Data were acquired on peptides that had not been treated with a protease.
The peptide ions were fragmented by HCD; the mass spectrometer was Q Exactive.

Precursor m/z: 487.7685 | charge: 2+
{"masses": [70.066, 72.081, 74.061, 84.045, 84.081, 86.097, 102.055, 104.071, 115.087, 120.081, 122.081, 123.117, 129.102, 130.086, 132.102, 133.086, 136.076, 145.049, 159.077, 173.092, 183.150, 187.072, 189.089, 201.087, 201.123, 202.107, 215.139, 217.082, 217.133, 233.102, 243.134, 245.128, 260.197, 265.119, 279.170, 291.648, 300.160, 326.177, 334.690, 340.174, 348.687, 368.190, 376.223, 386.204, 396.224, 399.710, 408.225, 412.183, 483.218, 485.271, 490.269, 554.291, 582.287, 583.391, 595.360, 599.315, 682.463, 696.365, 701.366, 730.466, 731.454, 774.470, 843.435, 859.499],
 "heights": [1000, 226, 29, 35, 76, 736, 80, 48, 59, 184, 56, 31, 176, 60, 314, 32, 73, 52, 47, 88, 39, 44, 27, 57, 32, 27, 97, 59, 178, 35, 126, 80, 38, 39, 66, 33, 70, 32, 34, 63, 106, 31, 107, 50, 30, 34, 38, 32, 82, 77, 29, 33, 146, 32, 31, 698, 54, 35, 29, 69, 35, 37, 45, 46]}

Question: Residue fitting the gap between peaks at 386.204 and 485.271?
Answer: Observed 99.067, residue mass 99.068, matched to valine (V).

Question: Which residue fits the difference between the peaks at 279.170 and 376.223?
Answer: The gap amounts to 97.053; the matching residue is proline (P) at residue mass 97.053.

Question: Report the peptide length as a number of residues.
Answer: Its length is 9 residues.

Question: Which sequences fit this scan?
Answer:
* GEKAVNPFL (firm, 99%)

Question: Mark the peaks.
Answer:
  132.102 y1
  279.170 y2
  376.223 y3
  490.269 y4
  187.072 b2
  386.204 b4
  485.271 b5
  599.315 b6
  300.160 b6++
  696.365 b7
  348.687 b7++
  843.435 b8
  368.190 b4-H2O
  582.287 b6-NH3
  291.648 b6-NH3++
  340.174 b7-NH3++
  159.077 a2
  217.133 int(PF-CO)
  245.128 int(PF)
  70.066 Imm-P
  72.081 Imm-V
  84.045 Imm-E-H2O
  84.081 Imm-K-NH3
  86.097 Imm-L/I
  102.055 Imm-E
  120.081 Imm-F

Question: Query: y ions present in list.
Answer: y1, y2, y3 and y4.

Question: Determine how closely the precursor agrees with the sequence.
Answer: The theoretical value, m/z 487.7689, yields a relative error of -0.9 ppm.